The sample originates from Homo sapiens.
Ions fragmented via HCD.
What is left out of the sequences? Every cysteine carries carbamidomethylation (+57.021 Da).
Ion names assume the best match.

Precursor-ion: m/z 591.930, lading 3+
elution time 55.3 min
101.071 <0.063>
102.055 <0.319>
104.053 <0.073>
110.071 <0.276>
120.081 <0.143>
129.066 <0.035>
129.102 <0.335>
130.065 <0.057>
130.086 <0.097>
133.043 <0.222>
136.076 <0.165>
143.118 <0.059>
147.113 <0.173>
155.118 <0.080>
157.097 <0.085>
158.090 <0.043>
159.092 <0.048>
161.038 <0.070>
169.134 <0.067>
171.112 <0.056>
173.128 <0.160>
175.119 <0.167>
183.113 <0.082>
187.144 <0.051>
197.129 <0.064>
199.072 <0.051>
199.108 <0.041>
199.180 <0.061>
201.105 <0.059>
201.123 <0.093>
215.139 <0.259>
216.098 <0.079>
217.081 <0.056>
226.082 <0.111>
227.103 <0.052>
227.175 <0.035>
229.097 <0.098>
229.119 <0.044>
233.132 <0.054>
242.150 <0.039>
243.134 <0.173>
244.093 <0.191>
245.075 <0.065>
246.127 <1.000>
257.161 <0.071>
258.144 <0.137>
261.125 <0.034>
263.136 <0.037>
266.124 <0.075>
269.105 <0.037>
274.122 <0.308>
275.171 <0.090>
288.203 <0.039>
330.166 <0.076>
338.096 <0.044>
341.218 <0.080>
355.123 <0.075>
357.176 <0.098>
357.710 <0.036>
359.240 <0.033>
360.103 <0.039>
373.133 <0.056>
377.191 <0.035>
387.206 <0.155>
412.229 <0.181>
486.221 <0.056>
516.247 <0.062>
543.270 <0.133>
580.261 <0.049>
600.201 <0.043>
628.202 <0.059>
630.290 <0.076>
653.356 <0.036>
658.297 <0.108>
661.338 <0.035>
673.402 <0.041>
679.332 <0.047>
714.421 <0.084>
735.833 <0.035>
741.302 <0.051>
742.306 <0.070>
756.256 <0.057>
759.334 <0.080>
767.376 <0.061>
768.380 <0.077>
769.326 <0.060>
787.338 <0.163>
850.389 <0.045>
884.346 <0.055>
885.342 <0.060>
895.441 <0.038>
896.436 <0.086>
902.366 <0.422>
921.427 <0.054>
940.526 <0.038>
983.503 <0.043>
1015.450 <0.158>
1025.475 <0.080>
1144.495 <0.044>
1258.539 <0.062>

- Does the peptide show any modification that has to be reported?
  No, there is none to report.

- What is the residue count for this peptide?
  Number of residues: 14.

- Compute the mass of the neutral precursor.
  Taking the proton mass 1.00728 off the m/z and then multiplying by 3 gives 1772.768 Da.

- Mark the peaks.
  imm Q (101.071) | imm E (102.055) | imm M (104.053) | imm H (110.071) | y1-H2O (129.102) | y1-NH3 (130.086) | a1 (133.043) | y1 (147.113) | internal LL-CO (199.180) | internal LD-CO (201.123) | internal LE-CO (215.139) | internal EN-CO (216.098) | internal DE-CO (217.081) | internal EN-H2O (226.082) | internal LL (227.175) | internal LD (229.119) | internal LE (243.134) | internal EN (244.093) | internal DE (245.075) | a2 (246.127) | y2-H2O (257.161) | y2-NH3 (258.144) | internal HQ (266.124) | internal MH (269.105) | b2 (274.122) | y2 (275.171) | internal ENE-H2O (355.123) | internal LEN (357.176) | internal DED (360.103) | internal ENE (373.133) | b3 (387.206) | y3 (412.229) | internal LENE (486.221) | b4 (516.247) | y4 (543.270) | b5 (630.290) | y5 (658.297) | b12-H2O++ (741.302) | b6-NH3 (742.306) | b6 (759.334) | y6-H2O (769.326) | y6 (787.338) | y7-NH3 (885.342) | y7 (902.366) | y8 (1015.450) | y9 (1144.495) | y10 (1258.539)

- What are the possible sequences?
  - CLLENELDEDMHQK - 99%

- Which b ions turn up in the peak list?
  b2, b3, b4, b5 and b6.

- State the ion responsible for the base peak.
  m/z 246.127 corresponds to a2, i.e. the first 2 residues (CL), charge 1+, minus CO.

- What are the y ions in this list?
  y1, y2, y3, y4, y5, y6, y7, y8, y9 and y10.